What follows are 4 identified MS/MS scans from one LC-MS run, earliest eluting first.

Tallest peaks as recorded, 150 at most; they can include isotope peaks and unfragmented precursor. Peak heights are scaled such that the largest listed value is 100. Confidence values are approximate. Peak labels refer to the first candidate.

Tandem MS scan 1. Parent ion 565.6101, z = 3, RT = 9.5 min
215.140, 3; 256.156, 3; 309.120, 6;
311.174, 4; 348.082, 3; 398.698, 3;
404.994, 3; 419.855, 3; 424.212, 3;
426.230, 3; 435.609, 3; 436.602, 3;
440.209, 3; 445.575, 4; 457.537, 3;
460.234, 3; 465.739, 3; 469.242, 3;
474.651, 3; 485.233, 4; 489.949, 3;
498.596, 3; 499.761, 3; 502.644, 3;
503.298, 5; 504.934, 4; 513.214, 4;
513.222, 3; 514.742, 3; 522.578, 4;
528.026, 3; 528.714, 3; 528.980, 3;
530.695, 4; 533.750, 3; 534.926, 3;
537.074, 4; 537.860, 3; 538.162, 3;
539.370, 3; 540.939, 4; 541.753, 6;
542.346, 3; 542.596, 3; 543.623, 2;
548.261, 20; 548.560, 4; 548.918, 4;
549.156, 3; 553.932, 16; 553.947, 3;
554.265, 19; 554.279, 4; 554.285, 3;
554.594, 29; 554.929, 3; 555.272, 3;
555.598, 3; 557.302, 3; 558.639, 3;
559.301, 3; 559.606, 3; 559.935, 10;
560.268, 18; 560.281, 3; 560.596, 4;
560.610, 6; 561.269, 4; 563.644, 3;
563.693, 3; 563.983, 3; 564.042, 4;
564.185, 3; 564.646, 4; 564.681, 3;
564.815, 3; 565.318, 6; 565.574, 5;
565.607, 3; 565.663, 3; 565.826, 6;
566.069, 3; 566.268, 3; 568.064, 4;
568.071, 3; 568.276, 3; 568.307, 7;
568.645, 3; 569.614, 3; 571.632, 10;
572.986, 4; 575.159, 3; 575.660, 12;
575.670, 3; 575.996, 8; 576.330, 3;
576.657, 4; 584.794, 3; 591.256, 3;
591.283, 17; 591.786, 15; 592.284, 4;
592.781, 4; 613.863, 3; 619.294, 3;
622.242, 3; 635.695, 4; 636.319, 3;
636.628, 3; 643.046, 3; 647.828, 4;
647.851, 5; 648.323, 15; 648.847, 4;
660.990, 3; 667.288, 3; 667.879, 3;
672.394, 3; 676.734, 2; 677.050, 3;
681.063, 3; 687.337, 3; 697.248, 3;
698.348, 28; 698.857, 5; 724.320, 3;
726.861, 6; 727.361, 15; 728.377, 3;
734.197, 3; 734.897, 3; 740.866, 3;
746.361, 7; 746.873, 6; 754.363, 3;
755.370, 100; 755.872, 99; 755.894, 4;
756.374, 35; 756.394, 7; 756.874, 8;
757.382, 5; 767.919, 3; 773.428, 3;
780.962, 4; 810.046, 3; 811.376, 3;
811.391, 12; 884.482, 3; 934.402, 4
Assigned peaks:
  541.75 y10++
  591.28 y11++ +V
  647.83 y12++ +L
  698.35 y13++ +T
  726.86 y14++ +G
  755.37 y15++ +G
  746.36 y15-H2O++
  559.61 parent-H2O+++
  559.94 parent-NH3+++
  565.61 parent+++
  560.27 parent-NH3+++ iso1
  591.79 y11++ iso1
  592.28 y11++ iso2
  592.78 y11++ iso3
  755.87 y15++ iso1
  756.37 y15++ iso2
  756.87 y15++ iso3
Top candidate: GQGGTLVDRGDNTYGGK [0.90]
Molecular formula: C69H111N23O27
Precursor error: +3.8 ppm
Cleavages seen: 6 of 16
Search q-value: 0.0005

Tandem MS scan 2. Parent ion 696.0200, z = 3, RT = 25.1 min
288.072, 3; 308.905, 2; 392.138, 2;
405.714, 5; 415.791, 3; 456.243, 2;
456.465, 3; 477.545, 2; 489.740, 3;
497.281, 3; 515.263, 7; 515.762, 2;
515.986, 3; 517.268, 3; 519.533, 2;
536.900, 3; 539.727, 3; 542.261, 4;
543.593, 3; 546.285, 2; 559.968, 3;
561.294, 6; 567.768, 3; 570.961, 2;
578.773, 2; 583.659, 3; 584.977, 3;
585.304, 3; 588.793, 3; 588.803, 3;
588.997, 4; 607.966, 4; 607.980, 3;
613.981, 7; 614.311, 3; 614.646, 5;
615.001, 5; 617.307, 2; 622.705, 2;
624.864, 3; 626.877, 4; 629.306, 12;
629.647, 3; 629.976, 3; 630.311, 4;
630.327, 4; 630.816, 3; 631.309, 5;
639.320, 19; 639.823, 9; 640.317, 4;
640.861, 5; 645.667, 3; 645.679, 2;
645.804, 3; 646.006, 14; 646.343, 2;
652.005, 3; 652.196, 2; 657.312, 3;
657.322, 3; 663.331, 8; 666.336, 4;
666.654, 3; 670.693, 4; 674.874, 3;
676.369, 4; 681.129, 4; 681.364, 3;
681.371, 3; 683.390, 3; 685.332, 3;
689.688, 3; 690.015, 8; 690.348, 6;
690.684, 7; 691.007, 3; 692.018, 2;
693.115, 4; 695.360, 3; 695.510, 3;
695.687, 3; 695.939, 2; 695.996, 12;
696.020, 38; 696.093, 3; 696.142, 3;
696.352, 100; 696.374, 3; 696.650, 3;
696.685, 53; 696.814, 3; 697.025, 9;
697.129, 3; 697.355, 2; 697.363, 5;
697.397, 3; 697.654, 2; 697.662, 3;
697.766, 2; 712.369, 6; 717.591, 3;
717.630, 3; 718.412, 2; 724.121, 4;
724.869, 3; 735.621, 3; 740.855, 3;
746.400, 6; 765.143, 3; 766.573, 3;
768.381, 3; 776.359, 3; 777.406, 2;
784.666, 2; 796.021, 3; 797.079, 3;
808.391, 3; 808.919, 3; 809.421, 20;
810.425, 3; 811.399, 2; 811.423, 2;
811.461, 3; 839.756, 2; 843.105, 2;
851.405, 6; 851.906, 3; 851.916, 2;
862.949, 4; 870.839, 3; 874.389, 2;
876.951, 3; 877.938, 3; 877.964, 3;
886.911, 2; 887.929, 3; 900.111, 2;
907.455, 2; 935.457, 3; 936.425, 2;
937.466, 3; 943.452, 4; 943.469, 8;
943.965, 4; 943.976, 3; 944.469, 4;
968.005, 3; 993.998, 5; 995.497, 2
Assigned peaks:
  542.26 y5
  712.37 y7 +AV
  809.42 y8 +P
  851.41 y16++
  943.47 y18++ +LA
  994.00 y19++ +T
  746.40 b7
  515.26 b10++ +PAD
  588.79 b11++ +F
  639.32 b12++ +T
  876.95 b17++
  968.01 b19-H2O++
  690.02 parent-H2O+++
  696.02 parent+++
  515.76 b10++ iso1
  639.82 b12++ iso1
  690.35 parent-H2O+++ iso1
  690.68 parent-H2O+++ iso2
  810.43 y8 iso1
  811.42 y8 iso2
  851.91 y16++ iso1
  943.97 y18++ iso1
  943.98 y18++ iso1
  944.47 y18++ iso2
Top candidate: VTLASHHPADFTPAVHASLD [0.99]
Molecular formula: C93H140N26O29
Precursor error: +4.9 ppm
Cleavages seen: 10 of 19
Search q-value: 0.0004

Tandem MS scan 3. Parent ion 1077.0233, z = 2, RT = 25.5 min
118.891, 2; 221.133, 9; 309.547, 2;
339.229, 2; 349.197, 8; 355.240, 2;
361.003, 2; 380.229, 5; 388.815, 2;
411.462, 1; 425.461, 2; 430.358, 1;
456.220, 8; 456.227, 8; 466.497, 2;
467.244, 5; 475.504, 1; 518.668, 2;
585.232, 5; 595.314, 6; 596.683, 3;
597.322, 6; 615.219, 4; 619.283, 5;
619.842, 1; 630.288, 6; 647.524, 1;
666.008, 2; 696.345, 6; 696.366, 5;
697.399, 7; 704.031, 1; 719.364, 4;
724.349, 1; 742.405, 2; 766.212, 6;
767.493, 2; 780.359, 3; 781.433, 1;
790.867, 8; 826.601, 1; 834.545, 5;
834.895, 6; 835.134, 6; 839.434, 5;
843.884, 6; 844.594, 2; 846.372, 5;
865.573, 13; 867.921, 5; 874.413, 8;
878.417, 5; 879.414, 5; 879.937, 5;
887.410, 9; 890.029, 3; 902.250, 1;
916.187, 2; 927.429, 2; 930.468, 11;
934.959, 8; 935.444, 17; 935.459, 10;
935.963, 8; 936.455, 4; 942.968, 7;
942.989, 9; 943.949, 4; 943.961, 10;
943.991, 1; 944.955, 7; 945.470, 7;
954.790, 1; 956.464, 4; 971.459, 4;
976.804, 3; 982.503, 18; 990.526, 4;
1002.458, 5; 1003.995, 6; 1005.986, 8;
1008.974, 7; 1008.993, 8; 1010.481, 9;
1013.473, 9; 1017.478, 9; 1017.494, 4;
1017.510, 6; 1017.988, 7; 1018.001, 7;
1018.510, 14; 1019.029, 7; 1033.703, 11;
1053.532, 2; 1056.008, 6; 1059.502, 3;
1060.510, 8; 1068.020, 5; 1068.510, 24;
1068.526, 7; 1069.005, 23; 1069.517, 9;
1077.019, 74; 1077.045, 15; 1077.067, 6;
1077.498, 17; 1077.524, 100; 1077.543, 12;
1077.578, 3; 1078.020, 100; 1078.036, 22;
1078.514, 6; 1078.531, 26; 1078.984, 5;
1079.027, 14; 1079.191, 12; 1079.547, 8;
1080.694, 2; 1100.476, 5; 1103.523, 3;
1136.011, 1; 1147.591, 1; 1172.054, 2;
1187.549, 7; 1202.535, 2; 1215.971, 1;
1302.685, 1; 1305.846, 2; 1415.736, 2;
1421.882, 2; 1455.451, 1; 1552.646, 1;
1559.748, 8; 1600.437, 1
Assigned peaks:
  467.24 y4
  595.31 y5 +Q
  696.37 y6 +T
  1053.53 y11
  1005.99 y20++
  456.22 b5
  619.28 b6 +Y
  956.46 b9 +VHT
  1013.47 b10 +G
  1187.55 b12 +SS
  843.88 b18++
  887.41 b19++ +S
  943.95 b20++ +L
  1017.49 b21++ +F
  834.90 b18-H2O++
  878.42 b19-H2O++
  934.96 b20-H2O++
  935.44 b20-NH3++
  1008.97 b21-NH3++
  1068.02 parent-H2O++
  1068.51 parent-NH3++
  1077.02 parent++
  935.46 b20-H2O++ iso1
  935.96 b20-H2O++ iso2
  1017.99 b21++ iso1
  1018.00 b21++ iso1
  1018.51 b21++ iso2
  1068.53 parent-H2O++ iso1
  1069.01 parent-NH3++ iso1
Top candidate: AAQGQYVHTGSSGAAATQSLFT [0.99]
Molecular formula: C92H141N27O33
Precursor error: +6.3 ppm
Cleavages seen: 13 of 21
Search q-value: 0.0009

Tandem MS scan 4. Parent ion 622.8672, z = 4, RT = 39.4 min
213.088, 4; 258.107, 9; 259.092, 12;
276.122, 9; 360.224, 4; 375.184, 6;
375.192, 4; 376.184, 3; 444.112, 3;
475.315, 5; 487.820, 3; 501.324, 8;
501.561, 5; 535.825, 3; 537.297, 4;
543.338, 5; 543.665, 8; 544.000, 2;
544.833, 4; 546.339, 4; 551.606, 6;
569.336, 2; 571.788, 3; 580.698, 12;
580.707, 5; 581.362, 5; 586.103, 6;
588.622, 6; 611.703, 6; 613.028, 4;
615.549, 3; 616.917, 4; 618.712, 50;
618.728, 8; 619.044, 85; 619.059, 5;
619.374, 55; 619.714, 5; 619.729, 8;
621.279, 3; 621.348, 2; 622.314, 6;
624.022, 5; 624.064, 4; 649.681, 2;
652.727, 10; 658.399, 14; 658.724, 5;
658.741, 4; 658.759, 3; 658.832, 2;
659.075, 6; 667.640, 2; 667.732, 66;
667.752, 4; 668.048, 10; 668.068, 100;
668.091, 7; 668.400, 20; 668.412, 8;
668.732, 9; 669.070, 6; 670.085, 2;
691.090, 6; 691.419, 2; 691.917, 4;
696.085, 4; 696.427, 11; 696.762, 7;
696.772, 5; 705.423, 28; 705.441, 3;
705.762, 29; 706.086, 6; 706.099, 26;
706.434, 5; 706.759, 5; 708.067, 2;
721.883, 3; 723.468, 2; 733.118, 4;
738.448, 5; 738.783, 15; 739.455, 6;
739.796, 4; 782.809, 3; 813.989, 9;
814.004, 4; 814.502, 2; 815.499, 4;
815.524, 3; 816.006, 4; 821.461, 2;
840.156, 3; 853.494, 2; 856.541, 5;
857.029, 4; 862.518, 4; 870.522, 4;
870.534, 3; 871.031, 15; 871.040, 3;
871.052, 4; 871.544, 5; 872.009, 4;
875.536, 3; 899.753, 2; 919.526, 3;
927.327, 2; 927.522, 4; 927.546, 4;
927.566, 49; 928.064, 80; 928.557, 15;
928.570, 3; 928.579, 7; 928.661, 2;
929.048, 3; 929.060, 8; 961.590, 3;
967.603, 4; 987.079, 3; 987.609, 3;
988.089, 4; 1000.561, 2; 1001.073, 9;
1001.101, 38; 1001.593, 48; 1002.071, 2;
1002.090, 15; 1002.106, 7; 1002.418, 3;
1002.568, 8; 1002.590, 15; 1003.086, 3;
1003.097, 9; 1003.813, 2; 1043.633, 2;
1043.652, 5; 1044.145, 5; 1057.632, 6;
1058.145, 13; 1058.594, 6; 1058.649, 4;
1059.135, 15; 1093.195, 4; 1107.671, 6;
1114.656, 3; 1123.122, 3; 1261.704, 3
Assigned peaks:
  276.12 y2 +QE
  375.18 y3 +V
  501.32 b9++
  544.83 b10++ +S
  813.99 b15++
  870.53 b16++ +I
  580.70 b16+++
  927.57 b17++ +N
  618.71 b17+++
  1001.10 b18++ +F
  667.73 b18+++
  1057.63 b19++ +L
  705.42 b19+++
  738.45 b20+++ +V
  258.11 y2-H2O
  259.09 y2-NH3
  723.47 b7-H2O
  535.83 b10-H2O++
  619.04 b17+++ iso1
  619.37 b17+++ iso2
  619.71 b17+++ iso3
  668.07 b18+++ iso1
  668.40 b18+++ iso2
  668.73 b18+++ iso3
  705.76 b19+++ iso1
  706.10 b19+++ iso2
  706.43 b19+++ iso3
  871.04 b16++ iso1
  871.54 b16++ iso2
  928.06 b17++ iso1
  928.57 b17++ iso2
Top candidate: GRSIKKAFLSPRTALINFLVQE [0.90]
Molecular formula: C114H190N32O30
Precursor error: +2.9 ppm
Cleavages seen: 8 of 21
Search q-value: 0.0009

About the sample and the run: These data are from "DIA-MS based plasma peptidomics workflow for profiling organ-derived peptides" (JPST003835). Organism: Mus musculus. Sample conditions: material: liver; extract: endogenous peptide extract. Proteolytic digestion was not part of the sample preparation. The spectra were recorded on timsTOF HT.